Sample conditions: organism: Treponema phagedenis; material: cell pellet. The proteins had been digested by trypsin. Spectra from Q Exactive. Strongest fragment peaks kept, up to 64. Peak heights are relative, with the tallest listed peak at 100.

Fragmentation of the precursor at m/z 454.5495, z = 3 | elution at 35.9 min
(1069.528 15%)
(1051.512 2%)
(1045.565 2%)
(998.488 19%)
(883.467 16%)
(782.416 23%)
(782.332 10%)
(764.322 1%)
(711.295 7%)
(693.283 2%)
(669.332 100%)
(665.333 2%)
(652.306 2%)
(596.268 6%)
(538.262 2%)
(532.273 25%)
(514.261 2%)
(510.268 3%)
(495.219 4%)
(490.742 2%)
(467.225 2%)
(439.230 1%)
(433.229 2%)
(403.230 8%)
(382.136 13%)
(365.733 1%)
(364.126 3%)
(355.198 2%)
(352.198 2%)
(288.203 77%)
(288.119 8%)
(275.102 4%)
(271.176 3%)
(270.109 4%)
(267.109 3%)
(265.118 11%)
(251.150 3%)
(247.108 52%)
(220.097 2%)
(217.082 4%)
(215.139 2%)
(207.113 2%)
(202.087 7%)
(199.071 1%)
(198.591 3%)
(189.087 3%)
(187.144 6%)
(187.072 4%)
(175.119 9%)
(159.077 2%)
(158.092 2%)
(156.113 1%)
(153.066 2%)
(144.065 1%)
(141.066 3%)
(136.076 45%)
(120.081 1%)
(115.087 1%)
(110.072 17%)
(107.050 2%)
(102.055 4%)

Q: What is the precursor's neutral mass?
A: (m/z − 1.00728) × 3 = 1360.627 Da.

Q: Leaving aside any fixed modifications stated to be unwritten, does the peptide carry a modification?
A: Nope.

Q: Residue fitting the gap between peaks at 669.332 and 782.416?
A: The gap comes to 113.084. The residue that fits is leucine or isoleucine (L/I), residue mass 113.084.

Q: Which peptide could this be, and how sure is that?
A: EYADTLHEDLR (0.99)

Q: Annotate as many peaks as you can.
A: a1 102.055, Imm-H 110.072, Imm-Y 136.076, y1-17 158.092, internal AD-28 159.077, y1 175.119, internal AD 187.072, internal TL-28 187.144, internal DT-28 189.087, internal DT-18 199.071, internal TL 215.139, internal DT 217.082, internal LH 251.150, a2 265.118, internal HE 267.109, internal ADT-18 270.109, y2-17 271.176, b2-18 275.102, internal ADT 288.119, y2 288.203, internal TLH 352.198, internal HED-18 364.126, internal HED 382.136, y3 403.230, y7-18^2 433.229, internal DTLH 467.225, y8-18^2 490.742, internal LHED 495.219, y4-18 514.261, y4 532.273, y5-17 652.306, y5 669.332, y6 782.416, y7 883.467, y8 998.488, y9-18 1051.512, y9 1069.528

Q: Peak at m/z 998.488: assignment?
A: That peak, m/z 998.488, is y8: the last 8 residues (DTLHEDLR), charge 1+.

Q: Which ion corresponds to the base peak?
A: Ion: y5. m/z: 669.332. Corresponds to the last 5 residues (HEDLR), charge 1+.

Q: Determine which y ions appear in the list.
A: y1, y2, y3, y4, y5, y6, y7, y8 and y9.